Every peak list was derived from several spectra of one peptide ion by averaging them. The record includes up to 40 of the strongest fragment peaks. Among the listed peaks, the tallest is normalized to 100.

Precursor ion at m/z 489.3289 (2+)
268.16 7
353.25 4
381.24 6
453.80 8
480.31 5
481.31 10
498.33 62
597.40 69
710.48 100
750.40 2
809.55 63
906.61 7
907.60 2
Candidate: APVIVPLLR
P(correct): 0.99
Lower-ranked matches: none in contention
Formula: C47H84N12O10 | Share of listed intensity explained: 99% | Bonds covered: 5 of 8 | Residues the ladder does not order: P6-R9
Peak annotations: 268.16 (b3), 353.25 (a4), 381.24 (b4), 453.80 (y8^2), 480.31 (b5), 481.31 (y4-NH3), 498.33 (y4), 597.40 (y5), 710.48 (y6), 809.55 (y7), 906.61 (y8), 907.60 (y8+i)

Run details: Taxon: Zea mays. Fragmentation mode: CID.